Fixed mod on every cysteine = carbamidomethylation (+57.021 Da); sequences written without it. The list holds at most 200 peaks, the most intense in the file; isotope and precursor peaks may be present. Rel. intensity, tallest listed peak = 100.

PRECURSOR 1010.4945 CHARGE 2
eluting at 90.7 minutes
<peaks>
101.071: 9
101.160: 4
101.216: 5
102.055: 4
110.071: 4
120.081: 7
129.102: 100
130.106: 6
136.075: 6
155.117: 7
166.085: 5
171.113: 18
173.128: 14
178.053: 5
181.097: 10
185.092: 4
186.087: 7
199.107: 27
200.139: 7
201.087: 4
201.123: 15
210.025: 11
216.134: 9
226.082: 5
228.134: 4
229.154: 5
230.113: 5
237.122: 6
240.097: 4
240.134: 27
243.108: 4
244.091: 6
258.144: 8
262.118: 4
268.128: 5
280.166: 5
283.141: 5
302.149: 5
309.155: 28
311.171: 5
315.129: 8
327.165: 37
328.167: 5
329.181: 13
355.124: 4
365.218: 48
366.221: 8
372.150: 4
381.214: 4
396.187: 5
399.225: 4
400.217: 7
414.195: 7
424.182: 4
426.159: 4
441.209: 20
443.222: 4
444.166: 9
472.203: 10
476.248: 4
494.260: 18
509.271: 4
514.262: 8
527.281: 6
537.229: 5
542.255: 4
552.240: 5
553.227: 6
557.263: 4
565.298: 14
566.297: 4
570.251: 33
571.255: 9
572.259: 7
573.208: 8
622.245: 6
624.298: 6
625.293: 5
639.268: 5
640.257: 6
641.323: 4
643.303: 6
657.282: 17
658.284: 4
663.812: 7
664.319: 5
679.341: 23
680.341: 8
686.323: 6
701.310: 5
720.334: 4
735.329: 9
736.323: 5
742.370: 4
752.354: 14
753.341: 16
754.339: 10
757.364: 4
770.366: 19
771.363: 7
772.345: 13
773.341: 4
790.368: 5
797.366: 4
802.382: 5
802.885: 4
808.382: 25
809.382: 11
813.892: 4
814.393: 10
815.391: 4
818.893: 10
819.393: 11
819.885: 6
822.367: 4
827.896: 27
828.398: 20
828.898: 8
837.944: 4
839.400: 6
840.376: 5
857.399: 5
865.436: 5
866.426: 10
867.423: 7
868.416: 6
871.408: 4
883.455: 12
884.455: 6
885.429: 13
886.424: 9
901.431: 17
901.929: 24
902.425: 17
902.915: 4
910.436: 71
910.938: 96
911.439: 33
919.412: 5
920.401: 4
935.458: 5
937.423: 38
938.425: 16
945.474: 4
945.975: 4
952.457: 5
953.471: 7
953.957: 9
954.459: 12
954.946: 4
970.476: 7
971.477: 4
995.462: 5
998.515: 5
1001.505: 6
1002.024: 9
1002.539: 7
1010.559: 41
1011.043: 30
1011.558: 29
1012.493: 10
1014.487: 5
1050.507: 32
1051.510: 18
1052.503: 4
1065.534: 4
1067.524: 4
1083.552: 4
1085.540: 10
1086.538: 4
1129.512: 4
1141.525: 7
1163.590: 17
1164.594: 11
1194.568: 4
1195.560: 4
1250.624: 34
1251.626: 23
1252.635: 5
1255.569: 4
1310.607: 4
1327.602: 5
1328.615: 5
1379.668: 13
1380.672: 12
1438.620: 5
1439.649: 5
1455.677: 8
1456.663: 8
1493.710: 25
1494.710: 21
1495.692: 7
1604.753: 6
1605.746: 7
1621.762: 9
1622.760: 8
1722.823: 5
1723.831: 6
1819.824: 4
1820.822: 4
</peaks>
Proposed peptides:
1. LSPTQNESLLEENAEKAF - confident, 99%
Taxon: Homo sapiens | Neutral mass: 2018.974 Da | Order not shown by the fragments: none
Assigned peaks: 166.085 [y1], 237.122 [y2], 365.218 [y3], 494.260 [y4], 565.298 [y5], 679.341 [y6], 808.382 [y7], 937.423 [y8], 1050.507 [y9], 1163.590 [y10], 1250.624 [y11], 1379.668 [y12], 1493.710 [y13], 1621.762 [y14], 1722.823 [y15], 910.436 [y16 2+], 953.957 [y17 2+], 201.123 [b2], 399.225 [b4], 527.281 [b5], 641.323 [b6], 770.366 [b7], 857.399 [b8], 970.476 [b9], 476.248 [y4-H2O], 790.368 [y7-H2O], 919.412 [y8-H2O], 920.401 [y8-NH3], 1604.753 [y14-NH3], 802.382 [y14-H2O 2+], 901.431 [y16-H2O 2+], 901.929 [y16-NH3 2+], 280.166 [b3-H2O], 381.214 [b4-H2O], 509.271 [b5-H2O], 624.298 [b6-NH3], 752.354 [b7-H2O], 753.341 [b7-NH3], 840.376 [b8-NH3], 173.128 [a2], 742.370 [a7], 171.113 [internal PT-CO], 181.097 [internal PT-H2O], 185.092 [internal SP], 186.087 [internal NA], 199.107 [internal PT], 200.139 [internal KA], 201.087 [internal AE], 226.082 [internal NE-H2O], 230.113 [internal TQ], 240.134 [internal EK-H2O], 243.108 [internal QN], 244.091 [internal NE], 258.144 [internal EK], 309.155 [internal PTQ-H2O], 311.171 [internal AEK-H2O], 315.129 [internal ENA], 327.165 [internal PTQ], 329.181 [internal AEK], 372.150 [internal QNE], 400.217 [internal AEKA], 414.195 [internal SPTQ], 441.209 [internal PTQN], 443.222 [internal NAEK], 570.251 [internal PTQNE], 657.282 [internal PTQNES], 101.071 [Imm-Q], 102.055 [Imm-E], 120.081 [Imm-F], 328.167 [internal PTQ M+1], 366.221 [y3 M+1], 566.297 [y5 M+1], 571.255 [internal PTQNE M+1], 572.259 [internal PTQNE M+2], 658.284 [internal PTQNES M+1], 680.341 [y6 M+1], 754.339 [b7-NH3 M+1], 771.363 [b7 M+1], 802.885 [y14-H2O 2+ M+1], 809.382 [y7 M+1], 902.425 [y16-NH3 2+ M+1], 910.938 [y16 2+ M+1], 911.439 [y16 2+ M+2], 938.425 [y8 M+1], 954.459 [y17 2+ M+1], 971.477 [b9 M+1], 1051.510 [y9 M+1], 1164.594 [y10 M+1], 1251.626 [y11 M+1], 1252.635 [y11 M+2], 1380.672 [y12 M+1], 1494.710 [y13 M+1], 1605.746 [y14-NH3 M+1], 1622.760 [y14 M+1], 1723.831 [y15 M+1]

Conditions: Source organism: Homo sapiens. Sample conditions: material: prefrontal cortex, sarkosyl-insoluble filament extract; clinical group: FTLD-TDP type C; extract: sarkosyl-insoluble, chymotrypsin digest; fraction: 1. Proteins were cut into peptides with chymotrypsin. The mass spectrometer used was Q Exactive Plus, with HCD as the fragmentation method.